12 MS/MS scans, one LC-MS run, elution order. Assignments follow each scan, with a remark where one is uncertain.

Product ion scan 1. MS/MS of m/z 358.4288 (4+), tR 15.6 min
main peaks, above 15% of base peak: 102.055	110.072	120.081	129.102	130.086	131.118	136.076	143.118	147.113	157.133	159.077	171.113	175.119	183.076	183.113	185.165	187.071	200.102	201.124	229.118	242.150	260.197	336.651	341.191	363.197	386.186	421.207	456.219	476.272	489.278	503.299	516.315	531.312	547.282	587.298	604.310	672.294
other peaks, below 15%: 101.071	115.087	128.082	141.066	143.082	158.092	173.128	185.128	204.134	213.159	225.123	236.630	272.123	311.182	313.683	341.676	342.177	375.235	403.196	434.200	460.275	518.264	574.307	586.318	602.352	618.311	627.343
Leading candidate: KYEPAAVSEHGDK (prob. 99%)
Peak assignments: y(1) at 147.113, y(4) at 456.219, y(6) at 672.294, y(6)++ at 336.651, y(7)++ at 386.186, b(3) at 421.207, b(4) at 518.264, y(1)-H2O at 129.102, y(1)-NH3 at 130.086, b(3)-H2O at 403.196, imm E at 102.055, imm H at 110.072, imm Y at 136.076

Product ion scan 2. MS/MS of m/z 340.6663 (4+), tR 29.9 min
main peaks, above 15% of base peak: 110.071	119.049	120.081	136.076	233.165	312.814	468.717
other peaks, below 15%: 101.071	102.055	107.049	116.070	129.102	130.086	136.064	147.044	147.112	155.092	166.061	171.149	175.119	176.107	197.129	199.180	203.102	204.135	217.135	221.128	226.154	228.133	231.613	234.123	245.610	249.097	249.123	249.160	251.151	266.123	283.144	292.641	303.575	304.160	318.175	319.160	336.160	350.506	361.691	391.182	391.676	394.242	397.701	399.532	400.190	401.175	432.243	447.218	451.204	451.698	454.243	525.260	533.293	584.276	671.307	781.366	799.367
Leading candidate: YFLHQSHE(me)ER (prob. 50%); or YFLHQSHEE(me)R (prob. 35%)
Peak assignments (best match): y(1) at 175.119, y(2) at 304.160, y(3) at 447.218, y(4) at 584.276, y(4)++ at 292.641, y(5) at 671.307, y(5)++ at 336.160, y(6) at 799.367, y(6)++ at 400.190, y(7)++ at 468.717, y(7)+++ at 312.814, y(8)++ at 525.260, y(8)+++ at 350.506, y(9)+++ at 399.532, y(6)-H2O at 781.366, y(6)-H2O++ at 391.182, y(6)-NH3++ at 391.676, a(2) at 283.144, int(LH) at 251.151, int(HQ) at 266.123, imm Q at 101.071, imm E at 102.055, imm H at 110.071, imm F at 120.081, imm Y at 136.076

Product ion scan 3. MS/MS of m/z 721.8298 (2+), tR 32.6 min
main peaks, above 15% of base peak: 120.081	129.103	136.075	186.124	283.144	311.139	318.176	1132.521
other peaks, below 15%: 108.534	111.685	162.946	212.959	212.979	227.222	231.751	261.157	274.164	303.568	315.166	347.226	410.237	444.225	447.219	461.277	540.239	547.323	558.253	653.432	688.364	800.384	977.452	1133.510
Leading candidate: YFSDNQLQEGKN (prob. 90%)
Peak assignments: y(2) at 261.157, y(3) at 318.176, y(4) at 447.219, y(6) at 688.364, y(10) at 1132.521, b(2) at 311.139, y(5)-NH3 at 558.253, a(2) at 283.144, int(GK) at 186.124, int(EGK) at 315.166, imm F at 120.081, imm Y at 136.075

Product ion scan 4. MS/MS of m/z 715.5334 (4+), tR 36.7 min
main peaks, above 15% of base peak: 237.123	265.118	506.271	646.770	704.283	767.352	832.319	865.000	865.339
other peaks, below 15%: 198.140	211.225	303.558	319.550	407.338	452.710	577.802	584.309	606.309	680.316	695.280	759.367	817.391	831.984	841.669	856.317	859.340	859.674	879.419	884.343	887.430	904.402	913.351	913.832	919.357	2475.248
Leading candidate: TYVC(pam)DHEIDC(pam)EDGSDEHSC(pam)PAYR picked at isotope +2 (prob. 90%)
Peak assignments: y(4) at 506.271, y(5) at 680.316, y(6) at 767.352, y(7) at 904.402, y(7)++ at 452.710, y(11)++ at 646.770, y(12)++ at 704.283, y(15)++ at 913.351, y(20)+++ at 831.984, y(21)+++ at 865.000, b(2) at 265.118, b(7) at 919.357, y(12)-H2O++ at 695.280, a(2) at 237.123, y(20)+++ M+1 at 832.319, y(21)+++ M+1 at 865.339

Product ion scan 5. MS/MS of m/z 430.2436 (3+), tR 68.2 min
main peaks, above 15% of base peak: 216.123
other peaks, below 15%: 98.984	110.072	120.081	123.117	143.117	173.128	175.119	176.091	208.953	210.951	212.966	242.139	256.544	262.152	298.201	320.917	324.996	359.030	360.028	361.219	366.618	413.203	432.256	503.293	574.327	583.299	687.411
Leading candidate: ETSIGILAAAVSR picked at isotope +1 (prob. 90%)
Peak assignments: y(1) at 175.119, y(2) at 262.152, y(3) at 361.219, y(4) at 432.256, y(5) at 503.293, y(6) at 574.327, y(7) at 687.411, b(4)-H2O at 413.203

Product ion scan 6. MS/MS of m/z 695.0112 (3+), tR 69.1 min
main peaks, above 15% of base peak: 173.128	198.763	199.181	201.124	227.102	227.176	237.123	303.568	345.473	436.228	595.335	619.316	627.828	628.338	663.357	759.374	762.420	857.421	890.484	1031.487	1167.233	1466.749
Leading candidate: SIIC(pam)YYNTYQVVQFNR picked at isotope +1 (prob. 90%)
Peak assignments: y(3) at 436.228, y(5) at 663.357, y(6) at 762.420, y(7) at 890.484, b(2) at 201.124, a(2) at 173.128

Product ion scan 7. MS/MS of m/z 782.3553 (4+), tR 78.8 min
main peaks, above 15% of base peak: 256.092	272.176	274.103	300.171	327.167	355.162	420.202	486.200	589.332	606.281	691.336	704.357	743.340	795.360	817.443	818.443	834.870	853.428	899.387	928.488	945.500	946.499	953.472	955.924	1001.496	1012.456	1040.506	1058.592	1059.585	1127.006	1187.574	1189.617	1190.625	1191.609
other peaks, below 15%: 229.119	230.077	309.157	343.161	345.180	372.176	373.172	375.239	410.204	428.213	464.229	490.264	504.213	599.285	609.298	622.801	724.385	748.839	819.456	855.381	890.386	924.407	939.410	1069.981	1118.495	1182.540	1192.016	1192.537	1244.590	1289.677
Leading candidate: LWLDNTENDLNQGDDHGFSPLHWAC(pam)R picked at isotope +2 (prob. 85%); or LWLDN(deam)TENDLNQGDDHGFSPLHWAC(pam)R picked at isotope +1 (prob. 10%); or LWLDNTEN(deam)DLNQGDDHGFSPLHWAC(pam)R picked at isotope +1 (prob. 5%)
Peak assignments (best match): y(3) at 420.202, y(4) at 606.281, y(5) at 743.340, y(5)++ at 372.176, y(7) at 953.472, y(8) at 1040.506, y(9) at 1187.574, y(10) at 1244.590, y(10)++ at 622.801, y(11)++ at 691.336, y(12)++ at 748.839, y(14)++ at 834.870, y(16)++ at 955.924, y(17)++ at 1012.456, y(18)++ at 1069.981, y(19)++ at 1127.006, b(2) at 300.171, y(15)-NH3++ at 890.386, y(19)-NH3++ at 1118.495, b(7)-NH3 at 855.381, b(21)-H2O++ at 1182.540, a(2) at 272.176, int(LDN) at 343.161

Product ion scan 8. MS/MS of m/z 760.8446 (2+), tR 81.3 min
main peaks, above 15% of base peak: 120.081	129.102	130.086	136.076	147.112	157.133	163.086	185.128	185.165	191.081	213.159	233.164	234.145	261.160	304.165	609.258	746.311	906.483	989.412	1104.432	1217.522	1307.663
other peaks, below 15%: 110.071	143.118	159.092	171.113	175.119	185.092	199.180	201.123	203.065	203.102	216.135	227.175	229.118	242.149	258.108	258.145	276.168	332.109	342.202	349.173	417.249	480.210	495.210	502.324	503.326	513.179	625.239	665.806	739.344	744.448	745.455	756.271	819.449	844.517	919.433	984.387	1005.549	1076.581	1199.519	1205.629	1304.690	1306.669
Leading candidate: (carb)-FILDGWHEMDSK (prob. 90%)
Peak assignments: y(1) at 147.112, y(2) at 234.145, y(3) at 349.173, y(4) at 480.210, y(5) at 609.258, y(6) at 746.311, y(8) at 989.412, y(8)++ at 495.210, y(9) at 1104.432, y(10) at 1217.522, y(11)++ at 665.806, b(1) at 191.081, b(2) at 304.165, b(3) at 417.249, y(1)-H2O at 129.102, y(1)-NH3 at 130.086, y(2)-H2O at 216.135, y(10)-H2O at 1199.519, a(1) at 163.086, a(2) at 276.168, int(IL-CO) at 199.180, int(LD-CO) at 201.123, int(DS) at 203.065, int(IL) at 227.175, int(LD) at 229.118, int(ILD) at 342.202, imm H at 110.071, imm F at 120.081, imm W at 159.092

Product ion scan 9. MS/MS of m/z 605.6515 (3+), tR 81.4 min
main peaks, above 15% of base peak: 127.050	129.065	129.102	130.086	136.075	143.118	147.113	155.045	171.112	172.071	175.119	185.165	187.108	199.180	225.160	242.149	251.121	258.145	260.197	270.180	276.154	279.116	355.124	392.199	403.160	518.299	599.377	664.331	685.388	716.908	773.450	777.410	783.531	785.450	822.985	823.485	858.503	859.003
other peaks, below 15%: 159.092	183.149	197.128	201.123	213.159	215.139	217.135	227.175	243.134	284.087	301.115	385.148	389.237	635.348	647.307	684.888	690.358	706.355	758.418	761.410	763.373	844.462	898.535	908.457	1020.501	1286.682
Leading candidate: MLHLQGPQMLQM(ox)LEK picked at isotope +2 (prob. 85%)
Peak assignments: y(1) at 147.113, y(2) at 276.154, y(3) at 389.237, y(5) at 664.331, y(7) at 908.457, b(7) at 777.410, y(1)-H2O at 129.102, y(1)-NH3 at 130.086, y(2)-H2O at 258.145, y(5)-NH3 at 647.307, y(7)-CH4SO at 844.462, a(2) at 217.135

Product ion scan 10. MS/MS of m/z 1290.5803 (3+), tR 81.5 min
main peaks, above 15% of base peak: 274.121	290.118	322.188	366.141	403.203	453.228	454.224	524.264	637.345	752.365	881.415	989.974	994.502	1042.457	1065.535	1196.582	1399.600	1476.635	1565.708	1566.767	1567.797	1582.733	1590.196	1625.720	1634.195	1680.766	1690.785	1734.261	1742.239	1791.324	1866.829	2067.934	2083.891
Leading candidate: M(ox)AAISESNINLCGSHCGVSIGEDGPSQMALEDLAMFR (prob. 90%)
Peak assignments: y(2) at 322.188, y(3) at 453.228, y(4) at 524.264, y(5) at 637.345, y(6) at 752.365, y(7) at 881.415, y(8) at 994.502, y(9) at 1065.535, y(10) at 1196.582, y(15) at 1680.766, y(17) at 1866.829, y(30)++ at 1582.733, y(32)++ at 1690.785, y(33)++ at 1734.261, b(3) at 290.118, b(4) at 403.203, int(LCG) at 274.121

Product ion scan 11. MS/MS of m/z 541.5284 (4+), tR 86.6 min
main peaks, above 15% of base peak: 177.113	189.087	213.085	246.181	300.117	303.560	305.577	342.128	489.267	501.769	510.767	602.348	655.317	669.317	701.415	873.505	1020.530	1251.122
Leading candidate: DTTPDELLSAVM(ox)TAVLQDVK picked at isotope +1 (prob. 90%)
Peak assignments: y(2) at 246.181, y(4) at 489.267, y(5) at 602.348, y(6) at 701.415, y(8) at 873.505, y(9) at 1020.530, y(9)++ at 510.767, y(9)-H2O++ at 501.769, b(3)-H2O at 300.117, a(2) at 189.087, int(PD) at 213.085, int(PDE) at 342.128

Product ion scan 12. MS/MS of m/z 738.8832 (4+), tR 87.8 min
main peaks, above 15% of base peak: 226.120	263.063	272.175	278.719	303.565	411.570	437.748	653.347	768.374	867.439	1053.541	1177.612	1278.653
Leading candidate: TSLVTFFQTDLSGYLPQSVVDSFFPR picked at isotope +1 (prob. 60%)
Peak assignments: y(2) at 272.175, y(5) at 653.347, y(6) at 768.374, y(7) at 867.439, y(9) at 1053.541, y(11) at 1278.653, int(PQ) at 226.120

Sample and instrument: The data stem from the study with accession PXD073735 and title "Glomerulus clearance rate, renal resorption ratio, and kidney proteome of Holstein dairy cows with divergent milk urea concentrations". The sample under study is from Bos taurus. Experimental condition: strain: German Holstein; material: kidney cortex and medulla; medium: total mixed ration, 15% crude protein. Protein cleavage by trypsin. These spectra were measured on Q Exactive HF.